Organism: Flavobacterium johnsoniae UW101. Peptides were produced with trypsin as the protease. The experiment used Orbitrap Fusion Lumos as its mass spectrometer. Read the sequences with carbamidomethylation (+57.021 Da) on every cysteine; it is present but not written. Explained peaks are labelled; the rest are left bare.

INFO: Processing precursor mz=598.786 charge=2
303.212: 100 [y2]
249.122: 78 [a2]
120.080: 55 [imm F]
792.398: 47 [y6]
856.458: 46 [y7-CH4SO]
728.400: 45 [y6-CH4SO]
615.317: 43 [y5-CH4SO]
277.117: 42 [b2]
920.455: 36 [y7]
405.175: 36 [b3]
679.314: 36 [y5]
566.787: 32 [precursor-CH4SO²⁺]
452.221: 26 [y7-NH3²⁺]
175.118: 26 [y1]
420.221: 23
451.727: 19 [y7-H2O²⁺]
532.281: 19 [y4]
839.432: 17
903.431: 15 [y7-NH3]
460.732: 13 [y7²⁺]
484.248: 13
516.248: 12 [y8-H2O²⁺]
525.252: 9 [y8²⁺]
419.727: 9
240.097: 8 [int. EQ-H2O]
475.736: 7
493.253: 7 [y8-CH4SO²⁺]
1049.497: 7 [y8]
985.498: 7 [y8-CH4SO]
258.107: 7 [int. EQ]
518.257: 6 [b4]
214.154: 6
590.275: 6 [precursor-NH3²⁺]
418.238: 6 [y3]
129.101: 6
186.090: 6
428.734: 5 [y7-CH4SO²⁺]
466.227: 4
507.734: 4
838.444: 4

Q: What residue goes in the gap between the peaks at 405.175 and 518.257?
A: Peak-to-peak difference 113.082; matches leucine or isoleucine (L/I), residue mass 113.084.

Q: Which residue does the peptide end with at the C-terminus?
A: Arginine (R)

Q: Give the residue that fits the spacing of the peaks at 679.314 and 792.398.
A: gap=113.084; residue=leucine or isoleucine (L/I); residue mass=113.084

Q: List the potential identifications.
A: FEQLM(ox)NDKR (almost certain)